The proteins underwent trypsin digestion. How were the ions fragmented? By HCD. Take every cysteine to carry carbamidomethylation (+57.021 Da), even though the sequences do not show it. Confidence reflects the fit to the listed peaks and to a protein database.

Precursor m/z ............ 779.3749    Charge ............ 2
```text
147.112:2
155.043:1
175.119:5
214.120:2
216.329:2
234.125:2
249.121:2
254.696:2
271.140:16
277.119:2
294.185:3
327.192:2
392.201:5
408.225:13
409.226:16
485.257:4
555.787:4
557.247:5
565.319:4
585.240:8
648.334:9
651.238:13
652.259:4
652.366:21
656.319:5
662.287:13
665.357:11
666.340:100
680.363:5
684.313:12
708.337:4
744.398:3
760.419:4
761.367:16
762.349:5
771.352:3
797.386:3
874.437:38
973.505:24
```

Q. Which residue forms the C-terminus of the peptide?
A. Arginine, symbol R.

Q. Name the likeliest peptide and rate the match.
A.
* FENGHVLVNSNGDR (secure, 99%)

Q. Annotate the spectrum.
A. y1 (175.119); a2 (249.121); b2 (277.119); y10^2 (555.787); a5 (557.247); b5 (585.240); a6 (656.319); y6 (662.287); b6 (684.313); b7 (797.386); y8 (874.437); y9 (973.505)